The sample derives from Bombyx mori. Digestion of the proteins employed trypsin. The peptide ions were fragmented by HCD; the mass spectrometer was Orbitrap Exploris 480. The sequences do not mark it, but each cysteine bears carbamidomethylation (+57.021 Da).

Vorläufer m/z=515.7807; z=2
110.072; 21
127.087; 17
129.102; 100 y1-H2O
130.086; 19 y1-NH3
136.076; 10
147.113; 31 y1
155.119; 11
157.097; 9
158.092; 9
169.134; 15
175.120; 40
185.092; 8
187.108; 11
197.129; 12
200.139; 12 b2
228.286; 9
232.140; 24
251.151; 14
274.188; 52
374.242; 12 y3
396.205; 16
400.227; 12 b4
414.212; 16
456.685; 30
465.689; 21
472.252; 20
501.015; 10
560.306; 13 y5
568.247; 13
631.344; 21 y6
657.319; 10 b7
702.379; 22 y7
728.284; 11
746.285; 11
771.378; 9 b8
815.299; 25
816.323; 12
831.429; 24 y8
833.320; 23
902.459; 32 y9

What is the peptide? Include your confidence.
KAEAAADNLK (confidence 0.99)

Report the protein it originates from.
Ubiquitin-like modifier-activating enzyme ATG7 (101745625, A0A8R1WLU5), residues 406 to 415; number of other genes with the same peptide: 1.

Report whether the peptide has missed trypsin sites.
1 found, after K1.